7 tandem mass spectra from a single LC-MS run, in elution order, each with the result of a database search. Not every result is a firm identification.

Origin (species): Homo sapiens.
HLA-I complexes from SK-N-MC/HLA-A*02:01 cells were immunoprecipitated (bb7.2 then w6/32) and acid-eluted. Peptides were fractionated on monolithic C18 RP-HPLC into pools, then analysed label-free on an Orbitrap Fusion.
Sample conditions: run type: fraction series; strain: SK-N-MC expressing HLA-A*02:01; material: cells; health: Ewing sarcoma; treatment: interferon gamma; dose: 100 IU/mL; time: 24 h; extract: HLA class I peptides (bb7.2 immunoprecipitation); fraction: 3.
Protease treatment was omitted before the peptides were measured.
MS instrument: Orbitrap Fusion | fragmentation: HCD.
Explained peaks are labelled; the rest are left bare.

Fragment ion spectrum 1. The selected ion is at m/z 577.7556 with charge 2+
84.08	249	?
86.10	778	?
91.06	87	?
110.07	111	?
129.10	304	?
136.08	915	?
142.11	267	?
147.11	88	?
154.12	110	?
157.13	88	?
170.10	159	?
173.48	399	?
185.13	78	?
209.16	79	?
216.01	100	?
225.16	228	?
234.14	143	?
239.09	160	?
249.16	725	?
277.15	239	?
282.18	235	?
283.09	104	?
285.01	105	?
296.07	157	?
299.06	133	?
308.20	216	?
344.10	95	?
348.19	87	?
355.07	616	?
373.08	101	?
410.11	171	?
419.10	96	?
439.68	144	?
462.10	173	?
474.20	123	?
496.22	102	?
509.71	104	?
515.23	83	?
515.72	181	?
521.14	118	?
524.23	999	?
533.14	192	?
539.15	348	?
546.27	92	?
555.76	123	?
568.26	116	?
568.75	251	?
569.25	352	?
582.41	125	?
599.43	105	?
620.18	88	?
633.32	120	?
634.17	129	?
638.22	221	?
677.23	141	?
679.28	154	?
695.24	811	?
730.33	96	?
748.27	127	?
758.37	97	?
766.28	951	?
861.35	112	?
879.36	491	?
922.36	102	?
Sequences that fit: unassigned
Measured neutral mass: 1153.497 Da

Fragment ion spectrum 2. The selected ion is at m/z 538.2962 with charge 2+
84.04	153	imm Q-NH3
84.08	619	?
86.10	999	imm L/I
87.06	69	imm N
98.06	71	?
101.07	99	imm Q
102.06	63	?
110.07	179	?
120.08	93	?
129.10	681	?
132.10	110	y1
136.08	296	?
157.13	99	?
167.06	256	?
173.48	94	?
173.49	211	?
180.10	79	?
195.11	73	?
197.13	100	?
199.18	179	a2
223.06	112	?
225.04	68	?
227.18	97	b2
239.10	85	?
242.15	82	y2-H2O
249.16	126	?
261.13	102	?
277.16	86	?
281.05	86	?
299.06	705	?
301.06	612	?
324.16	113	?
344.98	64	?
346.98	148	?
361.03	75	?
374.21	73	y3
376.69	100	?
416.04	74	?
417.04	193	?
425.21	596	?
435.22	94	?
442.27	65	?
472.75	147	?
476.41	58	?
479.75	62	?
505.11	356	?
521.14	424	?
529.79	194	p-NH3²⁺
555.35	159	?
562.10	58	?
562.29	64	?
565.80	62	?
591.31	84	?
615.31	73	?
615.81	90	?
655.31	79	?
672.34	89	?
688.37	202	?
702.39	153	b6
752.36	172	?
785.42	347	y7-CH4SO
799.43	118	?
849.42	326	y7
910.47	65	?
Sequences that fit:
- LLM[+15.9949]SLQNQL (50%)
- other (50%)
Measured neutral mass: 1074.578 Da

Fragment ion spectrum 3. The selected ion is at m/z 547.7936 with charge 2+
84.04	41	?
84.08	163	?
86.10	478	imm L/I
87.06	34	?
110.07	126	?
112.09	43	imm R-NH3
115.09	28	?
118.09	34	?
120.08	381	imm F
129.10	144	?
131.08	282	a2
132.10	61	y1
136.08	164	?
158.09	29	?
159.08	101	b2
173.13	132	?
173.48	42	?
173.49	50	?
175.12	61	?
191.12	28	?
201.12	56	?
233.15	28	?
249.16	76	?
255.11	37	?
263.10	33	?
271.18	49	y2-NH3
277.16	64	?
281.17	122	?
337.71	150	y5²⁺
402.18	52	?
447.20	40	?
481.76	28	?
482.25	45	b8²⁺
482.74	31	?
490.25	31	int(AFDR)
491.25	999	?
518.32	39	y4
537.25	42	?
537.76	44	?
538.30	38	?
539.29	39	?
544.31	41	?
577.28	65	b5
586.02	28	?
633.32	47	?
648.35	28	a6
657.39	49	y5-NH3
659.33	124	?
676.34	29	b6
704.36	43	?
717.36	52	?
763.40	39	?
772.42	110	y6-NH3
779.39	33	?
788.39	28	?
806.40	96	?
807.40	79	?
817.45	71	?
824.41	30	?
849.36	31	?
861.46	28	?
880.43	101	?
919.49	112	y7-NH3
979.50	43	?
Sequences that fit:
- SAFDRVMRL (95%)
Theoretical neutral mass: 1093.5702 Da
Error: +2.2 ppm
Share of listed intensity explained: 36%
Organism: Homo sapiens
Measured neutral mass: 1093.573 Da
Order not fixed by the main ion series: S1-A2, F3-D4, M7-R8

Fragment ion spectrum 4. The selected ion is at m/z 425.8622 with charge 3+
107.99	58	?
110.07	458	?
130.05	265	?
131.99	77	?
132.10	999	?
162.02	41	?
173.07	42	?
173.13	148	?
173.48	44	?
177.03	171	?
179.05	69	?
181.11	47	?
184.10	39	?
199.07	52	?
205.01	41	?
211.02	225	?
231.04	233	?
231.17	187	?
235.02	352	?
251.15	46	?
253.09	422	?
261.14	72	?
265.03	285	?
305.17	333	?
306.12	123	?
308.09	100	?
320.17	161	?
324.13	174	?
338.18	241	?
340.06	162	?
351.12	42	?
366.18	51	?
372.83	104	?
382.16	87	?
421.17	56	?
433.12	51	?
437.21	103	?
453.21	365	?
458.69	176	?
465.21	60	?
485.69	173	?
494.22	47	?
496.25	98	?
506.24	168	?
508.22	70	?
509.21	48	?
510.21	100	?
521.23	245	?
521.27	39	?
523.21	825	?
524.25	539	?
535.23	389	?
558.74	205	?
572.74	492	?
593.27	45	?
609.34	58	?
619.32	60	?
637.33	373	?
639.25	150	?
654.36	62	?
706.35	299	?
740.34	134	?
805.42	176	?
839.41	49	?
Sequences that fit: no reliable match
Measured neutral mass: 1274.565 Da

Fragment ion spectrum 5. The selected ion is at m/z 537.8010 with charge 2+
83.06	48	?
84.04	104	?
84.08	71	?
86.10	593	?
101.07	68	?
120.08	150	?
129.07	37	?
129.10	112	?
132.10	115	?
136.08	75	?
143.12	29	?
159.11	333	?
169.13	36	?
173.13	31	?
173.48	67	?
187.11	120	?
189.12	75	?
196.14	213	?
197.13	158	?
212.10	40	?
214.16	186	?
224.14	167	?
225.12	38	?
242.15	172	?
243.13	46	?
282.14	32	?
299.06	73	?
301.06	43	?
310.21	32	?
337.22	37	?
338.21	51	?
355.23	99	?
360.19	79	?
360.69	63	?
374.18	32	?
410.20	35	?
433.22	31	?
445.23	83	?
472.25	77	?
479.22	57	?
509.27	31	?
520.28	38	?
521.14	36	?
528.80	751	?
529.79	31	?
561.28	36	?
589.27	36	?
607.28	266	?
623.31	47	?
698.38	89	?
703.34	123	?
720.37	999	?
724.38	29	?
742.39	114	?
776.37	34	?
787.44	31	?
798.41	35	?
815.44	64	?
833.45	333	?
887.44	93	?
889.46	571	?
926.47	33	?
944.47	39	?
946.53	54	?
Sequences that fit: no peptide assigned
Measured neutral mass: 1073.587 Da

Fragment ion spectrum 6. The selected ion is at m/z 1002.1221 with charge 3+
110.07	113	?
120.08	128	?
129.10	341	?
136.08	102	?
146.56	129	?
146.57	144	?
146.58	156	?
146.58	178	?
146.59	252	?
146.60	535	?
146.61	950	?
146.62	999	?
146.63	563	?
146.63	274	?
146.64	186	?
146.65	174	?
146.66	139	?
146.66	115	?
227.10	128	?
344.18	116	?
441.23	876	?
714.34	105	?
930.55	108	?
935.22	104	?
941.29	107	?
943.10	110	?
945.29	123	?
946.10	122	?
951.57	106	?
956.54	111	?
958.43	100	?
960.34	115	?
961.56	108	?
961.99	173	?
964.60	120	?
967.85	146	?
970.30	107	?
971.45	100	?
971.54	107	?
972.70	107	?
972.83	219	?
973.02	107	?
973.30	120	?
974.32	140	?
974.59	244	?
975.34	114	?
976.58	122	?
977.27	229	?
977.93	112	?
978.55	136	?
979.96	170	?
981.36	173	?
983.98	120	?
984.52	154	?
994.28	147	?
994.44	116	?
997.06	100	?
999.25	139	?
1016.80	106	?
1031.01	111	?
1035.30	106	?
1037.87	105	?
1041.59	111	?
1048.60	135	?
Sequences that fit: no confident match
Measured neutral mass: 3003.344 Da

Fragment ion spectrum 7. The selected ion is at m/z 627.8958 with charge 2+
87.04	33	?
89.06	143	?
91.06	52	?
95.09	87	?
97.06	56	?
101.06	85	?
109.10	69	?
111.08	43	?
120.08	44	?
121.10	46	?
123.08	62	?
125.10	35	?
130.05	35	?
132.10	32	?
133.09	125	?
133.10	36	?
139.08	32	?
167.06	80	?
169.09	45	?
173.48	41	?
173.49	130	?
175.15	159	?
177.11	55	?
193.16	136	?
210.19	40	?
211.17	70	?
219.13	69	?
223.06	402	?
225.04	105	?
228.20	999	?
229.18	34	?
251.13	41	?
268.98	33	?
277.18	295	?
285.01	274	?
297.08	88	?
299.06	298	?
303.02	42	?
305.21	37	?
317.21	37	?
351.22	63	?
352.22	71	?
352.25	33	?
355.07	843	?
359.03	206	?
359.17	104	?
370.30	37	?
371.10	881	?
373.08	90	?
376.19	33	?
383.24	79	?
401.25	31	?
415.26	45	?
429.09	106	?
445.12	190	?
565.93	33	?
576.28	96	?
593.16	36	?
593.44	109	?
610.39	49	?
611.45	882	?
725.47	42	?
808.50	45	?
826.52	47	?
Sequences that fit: no peptide assigned
Measured neutral mass: 1253.777 Da